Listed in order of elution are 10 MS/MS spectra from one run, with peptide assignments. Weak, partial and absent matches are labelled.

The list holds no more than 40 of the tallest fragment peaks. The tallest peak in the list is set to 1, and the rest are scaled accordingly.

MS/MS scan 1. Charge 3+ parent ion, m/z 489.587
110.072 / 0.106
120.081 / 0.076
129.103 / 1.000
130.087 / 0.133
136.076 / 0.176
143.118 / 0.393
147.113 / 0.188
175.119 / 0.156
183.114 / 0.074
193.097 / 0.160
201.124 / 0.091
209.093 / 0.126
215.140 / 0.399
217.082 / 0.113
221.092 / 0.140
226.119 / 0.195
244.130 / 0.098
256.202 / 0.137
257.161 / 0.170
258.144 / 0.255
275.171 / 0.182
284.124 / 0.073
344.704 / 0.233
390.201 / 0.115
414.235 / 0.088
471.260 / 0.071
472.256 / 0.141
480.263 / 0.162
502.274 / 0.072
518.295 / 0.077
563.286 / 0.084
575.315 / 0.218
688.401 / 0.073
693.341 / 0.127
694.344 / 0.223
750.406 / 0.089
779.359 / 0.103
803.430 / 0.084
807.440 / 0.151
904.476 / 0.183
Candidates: {"DKGYVTDIK[Carbamidomethyl]DQK": "70%"}
Precursor neutral mass: 1465.739 Da
Matched peaks: 147.113 is y1; 275.171 is y2; 390.201 is y3; 575.315 is y4; 688.401 is y5; 344.704 is y5²⁺; 803.430 is y6; 904.476 is y7; 502.274 is y8²⁺; 244.130 is b2; 563.286 is b5; 779.359 is b7; 129.103 is y1-H2O; 130.087 is y1-NH3; 257.161 is y2-H2O; 258.144 is y2-NH3; 226.119 is b2-H2O; 284.124 is b3-NH3; 414.235 is int DIK[Carbamidomethyl]; 136.076 is Imm-Y

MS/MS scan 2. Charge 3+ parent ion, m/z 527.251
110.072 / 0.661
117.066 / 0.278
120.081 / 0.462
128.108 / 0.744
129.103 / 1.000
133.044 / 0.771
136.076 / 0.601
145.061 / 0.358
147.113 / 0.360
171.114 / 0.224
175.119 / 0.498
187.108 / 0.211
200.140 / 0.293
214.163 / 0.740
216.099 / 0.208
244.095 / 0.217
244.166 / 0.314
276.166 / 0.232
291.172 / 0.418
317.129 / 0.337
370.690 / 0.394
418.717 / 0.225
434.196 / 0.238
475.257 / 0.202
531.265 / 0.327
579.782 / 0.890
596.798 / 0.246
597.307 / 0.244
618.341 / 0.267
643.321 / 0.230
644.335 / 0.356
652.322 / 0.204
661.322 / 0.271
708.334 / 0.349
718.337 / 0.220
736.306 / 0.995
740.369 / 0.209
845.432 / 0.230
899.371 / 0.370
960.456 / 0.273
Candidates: {"SGNENELKD[Carbamidomethyl]M[Oxidation]ITR": "70%"}
Precursor neutral mass: 1578.731 Da
Matched peaks: 175.119 is y1; 276.166 is y2; 708.334 is y5; 418.717 is y6²⁺; 475.257 is y7²⁺; 596.798 is y9²⁺; 661.322 is y10²⁺; 718.337 is y11²⁺; 145.061 is b2; 644.335 is y5-CH4SO; 531.265 is y8-NH3²⁺; 652.322 is y10-H2O²⁺; 117.066 is a2

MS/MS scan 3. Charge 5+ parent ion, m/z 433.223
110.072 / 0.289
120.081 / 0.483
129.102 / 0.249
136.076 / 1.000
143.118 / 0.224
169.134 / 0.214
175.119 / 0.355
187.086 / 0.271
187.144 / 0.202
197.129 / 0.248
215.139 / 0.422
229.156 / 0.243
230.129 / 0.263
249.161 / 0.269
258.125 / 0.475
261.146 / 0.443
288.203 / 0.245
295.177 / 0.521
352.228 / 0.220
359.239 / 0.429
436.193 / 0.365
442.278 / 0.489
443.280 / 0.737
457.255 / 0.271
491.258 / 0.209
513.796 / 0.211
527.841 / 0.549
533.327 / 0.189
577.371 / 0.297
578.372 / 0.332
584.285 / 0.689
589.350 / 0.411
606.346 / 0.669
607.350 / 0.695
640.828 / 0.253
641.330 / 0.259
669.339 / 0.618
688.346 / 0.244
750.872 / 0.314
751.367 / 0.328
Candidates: {"LPSHNIYGLGEH[Carbamidomethyl]VHQTFR": "30%"}
Precursor neutral mass: 2161.079 Da
Matched peaks: 175.119 is y1; 688.346 is y5; 491.258 is y7²⁺; 584.285 is y9²⁺; 640.828 is y10²⁺; 669.339 is y11²⁺; 750.872 is y12²⁺; 436.193 is int PSHN; 110.072 is Imm-H; 120.081 is Imm-F; 136.076 is Imm-Y; 641.330 is y10²⁺ M+1; 751.367 is y12²⁺ M+1

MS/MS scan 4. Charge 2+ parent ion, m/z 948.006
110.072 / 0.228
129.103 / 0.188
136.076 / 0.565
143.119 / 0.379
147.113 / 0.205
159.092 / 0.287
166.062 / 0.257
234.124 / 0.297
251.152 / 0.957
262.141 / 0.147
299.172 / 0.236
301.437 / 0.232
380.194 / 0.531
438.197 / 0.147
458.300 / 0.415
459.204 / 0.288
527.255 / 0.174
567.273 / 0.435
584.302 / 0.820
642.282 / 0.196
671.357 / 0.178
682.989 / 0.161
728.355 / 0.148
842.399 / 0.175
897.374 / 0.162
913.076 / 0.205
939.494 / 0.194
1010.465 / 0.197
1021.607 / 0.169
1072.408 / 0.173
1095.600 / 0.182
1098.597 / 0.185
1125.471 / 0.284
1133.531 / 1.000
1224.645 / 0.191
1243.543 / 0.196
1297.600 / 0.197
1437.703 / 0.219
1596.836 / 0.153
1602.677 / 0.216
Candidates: {"[Carbamidomethyl]-IQC[Carbamidomethyl]LVEHASLTQPLTK": "35%"}
Precursor neutral mass: 1893.997 Da
Matched peaks: 147.113 is y1; 458.300 is y4; 1095.600 is y10; 1224.645 is y11; 1596.836 is y14; 299.172 is b2; 459.204 is b3; 671.357 is b5; 1437.703 is b12; 129.103 is y1-H2O; 143.119 is a1; 939.494 is parent-NH3²⁺; 110.072 is Imm-H

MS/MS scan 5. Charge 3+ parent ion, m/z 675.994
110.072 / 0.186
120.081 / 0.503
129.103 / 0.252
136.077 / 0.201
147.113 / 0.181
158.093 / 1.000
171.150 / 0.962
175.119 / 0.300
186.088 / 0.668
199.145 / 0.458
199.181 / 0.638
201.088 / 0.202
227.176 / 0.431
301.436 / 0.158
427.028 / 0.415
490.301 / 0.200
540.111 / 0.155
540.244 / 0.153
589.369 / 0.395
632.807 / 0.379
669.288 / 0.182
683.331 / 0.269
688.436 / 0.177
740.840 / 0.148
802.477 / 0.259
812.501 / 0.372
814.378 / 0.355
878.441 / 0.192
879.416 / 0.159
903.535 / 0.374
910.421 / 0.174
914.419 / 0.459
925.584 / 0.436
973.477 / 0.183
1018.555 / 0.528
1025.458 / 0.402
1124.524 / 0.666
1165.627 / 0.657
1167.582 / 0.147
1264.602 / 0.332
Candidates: {"VVAEFDTPGHTQSWGN[Ammonia-loss]GIK": "30%"}
Precursor neutral mass: 2024.960 Da
Matched peaks: 147.113 is y1; 973.477 is y9; 1264.602 is y12; 632.807 is y12²⁺; 683.331 is y13²⁺; 740.840 is y14²⁺; 814.378 is y15²⁺; 914.419 is y17²⁺; 199.145 is b2; 129.103 is y1-H2O; 171.150 is a2; 110.072 is Imm-H; 120.081 is Imm-F

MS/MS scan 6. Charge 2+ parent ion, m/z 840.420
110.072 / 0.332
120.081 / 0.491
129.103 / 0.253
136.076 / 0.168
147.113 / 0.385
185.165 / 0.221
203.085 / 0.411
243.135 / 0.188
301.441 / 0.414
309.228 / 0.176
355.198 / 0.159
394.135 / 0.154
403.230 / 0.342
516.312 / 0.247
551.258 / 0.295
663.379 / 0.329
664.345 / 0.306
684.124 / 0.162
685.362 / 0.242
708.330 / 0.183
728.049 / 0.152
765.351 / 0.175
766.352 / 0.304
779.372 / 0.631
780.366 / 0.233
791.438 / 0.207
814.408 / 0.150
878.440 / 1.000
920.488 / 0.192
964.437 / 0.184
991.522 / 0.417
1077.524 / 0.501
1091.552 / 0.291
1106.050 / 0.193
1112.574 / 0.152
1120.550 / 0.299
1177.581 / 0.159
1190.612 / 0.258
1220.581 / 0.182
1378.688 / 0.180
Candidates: {"AMVSTILQQSDMEVK": "99%"}
Monoisotopic mass: 1678.8270 Da; Explained intensity: 21%; Taxon: Danio rerio; Precursor neutral mass: 1678.825 Da
Matched peaks: 147.113 is y1; 708.330 is y6; 964.437 is y8; 1077.524 is y9; 1190.612 is y10; 1378.688 is y12; 203.085 is b2; 129.103 is y1-H2O

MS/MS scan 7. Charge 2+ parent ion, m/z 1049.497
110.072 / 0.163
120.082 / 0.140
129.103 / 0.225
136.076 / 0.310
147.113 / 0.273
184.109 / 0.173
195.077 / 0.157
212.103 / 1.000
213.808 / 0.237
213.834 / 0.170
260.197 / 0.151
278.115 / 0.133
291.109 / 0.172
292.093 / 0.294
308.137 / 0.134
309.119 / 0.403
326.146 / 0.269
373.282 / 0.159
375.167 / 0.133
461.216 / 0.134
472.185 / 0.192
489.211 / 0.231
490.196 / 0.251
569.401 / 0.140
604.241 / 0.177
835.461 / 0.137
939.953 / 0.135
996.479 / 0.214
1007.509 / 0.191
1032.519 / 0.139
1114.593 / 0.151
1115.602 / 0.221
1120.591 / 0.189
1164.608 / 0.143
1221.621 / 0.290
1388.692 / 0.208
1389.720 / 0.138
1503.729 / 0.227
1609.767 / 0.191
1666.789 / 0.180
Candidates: {"NPNYDSWTID[Carbamidomethyl]SDIM[Oxidation]LIK": "75%"}
Precursor neutral mass: 2096.979 Da
Matched peaks: 147.113 is y1; 260.197 is y2; 373.282 is y3; 835.461 is y7; 1007.509 is y8; 1120.591 is y9; 1609.767 is y13; 212.103 is b2; 326.146 is b3; 489.211 is b4; 604.241 is b5; 129.103 is y1-H2O; 569.401 is y5-CH4SO; 1389.720 is y11-H2O; 195.077 is b2-NH3; 308.137 is b3-H2O; 309.119 is b3-NH3; 472.185 is b4-NH3; 184.109 is a2; 461.216 is a4; 278.115 is int NY; 375.167 is int PNY; 490.196 is int PNYD; 136.076 is Imm-Y

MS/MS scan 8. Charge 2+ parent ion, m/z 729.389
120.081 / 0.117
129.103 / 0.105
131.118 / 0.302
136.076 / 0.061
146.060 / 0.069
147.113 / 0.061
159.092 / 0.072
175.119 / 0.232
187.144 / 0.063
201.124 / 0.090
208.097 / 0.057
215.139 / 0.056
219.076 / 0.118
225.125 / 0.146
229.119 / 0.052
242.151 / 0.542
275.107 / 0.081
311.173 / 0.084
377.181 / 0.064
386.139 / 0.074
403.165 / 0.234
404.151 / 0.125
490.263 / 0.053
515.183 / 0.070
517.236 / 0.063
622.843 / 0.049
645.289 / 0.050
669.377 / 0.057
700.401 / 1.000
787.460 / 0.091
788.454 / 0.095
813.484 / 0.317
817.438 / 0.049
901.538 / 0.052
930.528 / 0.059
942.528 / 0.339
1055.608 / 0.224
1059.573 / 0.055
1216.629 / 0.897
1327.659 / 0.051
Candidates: {"LQ[Deamidated]C[Carbamidomethyl]LEIPILSDR": "80%"}
Precursor neutral mass: 1456.763 Da
Matched peaks: 175.119 is y1; 377.181 is y3; 490.263 is y4; 700.401 is y6; 813.484 is y7; 942.528 is y8; 1055.608 is y9; 403.165 is b3; 645.289 is b5; 1327.659 is y11-NH3; 225.125 is b2-H2O; 386.139 is b3-NH3; 215.139 is a2; 201.124 is int LS

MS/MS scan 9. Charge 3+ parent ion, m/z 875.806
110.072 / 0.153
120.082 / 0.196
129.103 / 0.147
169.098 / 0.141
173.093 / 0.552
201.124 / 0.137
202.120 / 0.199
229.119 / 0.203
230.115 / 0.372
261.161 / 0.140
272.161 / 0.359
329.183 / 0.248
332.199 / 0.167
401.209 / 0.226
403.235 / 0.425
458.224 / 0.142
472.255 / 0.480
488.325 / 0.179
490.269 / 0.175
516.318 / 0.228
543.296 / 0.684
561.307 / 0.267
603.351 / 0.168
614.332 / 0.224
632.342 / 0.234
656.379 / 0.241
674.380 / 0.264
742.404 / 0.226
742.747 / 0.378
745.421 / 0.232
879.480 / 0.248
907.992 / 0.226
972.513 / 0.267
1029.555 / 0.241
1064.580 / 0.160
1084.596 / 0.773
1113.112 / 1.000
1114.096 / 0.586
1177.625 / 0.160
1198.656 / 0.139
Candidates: unassigned
Precursor neutral mass: 2624.396 Da

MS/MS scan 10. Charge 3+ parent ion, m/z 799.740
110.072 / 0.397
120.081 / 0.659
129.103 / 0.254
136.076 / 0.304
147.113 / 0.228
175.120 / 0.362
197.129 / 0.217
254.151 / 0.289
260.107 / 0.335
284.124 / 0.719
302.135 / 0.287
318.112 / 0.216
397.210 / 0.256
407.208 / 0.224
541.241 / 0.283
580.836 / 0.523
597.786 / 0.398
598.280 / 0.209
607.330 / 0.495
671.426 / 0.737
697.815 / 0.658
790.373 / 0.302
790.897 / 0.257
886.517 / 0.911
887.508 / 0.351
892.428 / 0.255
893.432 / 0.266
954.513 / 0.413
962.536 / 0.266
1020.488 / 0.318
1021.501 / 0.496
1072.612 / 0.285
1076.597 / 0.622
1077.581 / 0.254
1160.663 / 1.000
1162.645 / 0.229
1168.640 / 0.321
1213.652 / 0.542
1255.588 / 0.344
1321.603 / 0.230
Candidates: {"YDLAAHH[Carbamidomethyl]SELMSVSQGAIAALR": "10%", "YDLAAH[Carbamidomethyl]HSELMSVSQGAIAALR": "10%", "YD[Carbamidomethyl]LAAHHSELMSVSQGAIAALR": "5%", "YDLAAHHSE[Carbamidomethyl]LMSVSQGAIAALR": "5%"}
Localization is not certain.
Precursor neutral mass: 2396.198 Da
Matched peaks for the first candidate: 175.120 is y1; 671.426 is y7; 886.517 is y9; 1072.612 is y11; 541.241 is b9²⁺; 597.786 is b10²⁺; 697.815 is b12-H2O²⁺; 110.072 is Imm-H; 136.076 is Imm-Y

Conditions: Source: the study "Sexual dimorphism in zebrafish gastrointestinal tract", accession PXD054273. Sampled organism(s): Danio rerio. Protease used: trypsin. MS/MS on Q Exactive HF, fragmentation by HCD.